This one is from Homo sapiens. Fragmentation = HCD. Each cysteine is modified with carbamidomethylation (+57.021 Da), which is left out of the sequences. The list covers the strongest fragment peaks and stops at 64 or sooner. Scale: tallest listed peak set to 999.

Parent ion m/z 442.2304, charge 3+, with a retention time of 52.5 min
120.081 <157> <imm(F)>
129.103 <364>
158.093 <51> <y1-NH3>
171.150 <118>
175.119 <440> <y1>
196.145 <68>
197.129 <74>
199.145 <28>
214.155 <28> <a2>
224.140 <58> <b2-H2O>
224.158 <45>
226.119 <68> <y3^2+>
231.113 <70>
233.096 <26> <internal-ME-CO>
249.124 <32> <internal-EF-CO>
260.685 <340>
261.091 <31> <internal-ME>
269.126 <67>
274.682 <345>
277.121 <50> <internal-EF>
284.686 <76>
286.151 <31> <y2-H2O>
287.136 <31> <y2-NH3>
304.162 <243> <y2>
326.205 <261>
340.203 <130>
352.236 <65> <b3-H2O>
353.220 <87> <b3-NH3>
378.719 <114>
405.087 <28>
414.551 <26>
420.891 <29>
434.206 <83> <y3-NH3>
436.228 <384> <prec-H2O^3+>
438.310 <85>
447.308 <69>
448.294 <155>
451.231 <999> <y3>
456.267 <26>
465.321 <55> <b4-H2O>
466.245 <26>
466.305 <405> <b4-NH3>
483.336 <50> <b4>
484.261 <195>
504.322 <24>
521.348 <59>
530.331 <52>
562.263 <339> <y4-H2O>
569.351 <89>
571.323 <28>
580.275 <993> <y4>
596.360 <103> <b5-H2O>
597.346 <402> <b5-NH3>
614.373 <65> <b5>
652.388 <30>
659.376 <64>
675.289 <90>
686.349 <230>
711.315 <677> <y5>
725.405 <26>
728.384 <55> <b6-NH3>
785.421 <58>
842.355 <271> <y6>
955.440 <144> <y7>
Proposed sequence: QIKIMMEFER (confidence 65%); else IQKIMMEFER (confidence 10%)
The order of two neighbouring residues is in doubt.
Neutral mass: 1323.669 Da